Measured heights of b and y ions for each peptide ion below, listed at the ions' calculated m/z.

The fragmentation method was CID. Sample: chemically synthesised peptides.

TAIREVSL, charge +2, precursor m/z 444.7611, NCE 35
132.102   9 "y1"
173.092   28 "b2"
219.134   60 "y2"
286.176   5 "b3"
318.202   3 "y3"
335.698   5 "b6^2"
358.719   4 "y6^2"
379.214   21 "b7^2"
394.237   2 "y7^2"
571.320   5 "b5"
603.346   18 "y5"
670.388   100 "b6"
716.430   57 "y6"
757.420   40 "b7"
787.467   1 "y7"

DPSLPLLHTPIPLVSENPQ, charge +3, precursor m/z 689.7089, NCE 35
244.129   16 "y2"
358.172   3 "y3"
413.203   3 "b4"
487.215   2 "y4"
510.256   4 "b5"
536.295   1 "b10^2"
574.247   9 "y5"
592.837   25 "b11^2"
623.340   6 "b6"
641.364   11 "b12^2"
666.351   2 "y12^2"
673.315   4 "y6"
697.906   4 "b13^2"
747.440   33 "b14^2"
790.956   3 "b15^2"
827.962   14 "y15^2"
855.477   10 "b16^2"
883.452   11 "y8"
884.504   6 "y16^2"
912.499   100 "b17^2"
928.020   1 "y17^2"
961.025   29 "b18^2"
1184.667   9 "b11"

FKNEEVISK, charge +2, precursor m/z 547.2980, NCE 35
234.145   13 "y2"
276.171   19 "b2"
347.229   9 "y3"
390.214   5 "b3"
446.297   10 "y4"
474.245   23 "b8^2"
519.256   5 "b4"
575.340   9 "y5"
648.299   5 "b5"
704.383   13 "y6"
747.367   8 "b6"
818.425   100 "y7"
860.451   22 "b7"
946.520   2 "y8"
947.483   7 "b8"

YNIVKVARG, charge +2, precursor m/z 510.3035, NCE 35
232.140   3 "y2"
265.674   2 "y5^2"
278.114   73 "b2"
303.178   20 "y3"
309.684   3 "b5^2"
315.208   4 "y6^2"
371.750   26 "y7^2"
391.198   55 "b3"
394.737   2 "b7^2"
402.246   50 "y4"
428.772   36 "y8^2"
472.787   24 "b8^2"
490.266   16 "b4"
530.341   76 "y5"
618.361   1 "b5"
629.409   100 "y6"
717.429   8 "b6"
742.493   40 "y7"
856.536   3 "y8"

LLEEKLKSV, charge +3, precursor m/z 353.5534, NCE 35
205.118   2 "y2"
227.175   15 "b2"
287.700   2 "y5^2"
333.213   1 "y3"
416.742   36 "y7^2"
427.771   1 "b7^2"
446.297   2 "y4"
471.287   2 "b8^2"
473.284   100 "y8^2"
703.435   1 "y6"

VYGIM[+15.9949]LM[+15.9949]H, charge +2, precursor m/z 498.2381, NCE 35
156.077   1 "y1"
263.139   18 "b2"
303.112   1 "y2"
320.160   6 "b3"
367.172   4 "y6^2"
416.196   6 "y3"
433.245   6 "b4"
448.704   100 "y7^2"
563.232   18 "y4"
580.280   2 "b5"
676.316   5 "y5"
693.364   2 "b6"
733.337   94 "y6"
840.399   3 "b7"
896.400   4 "y7"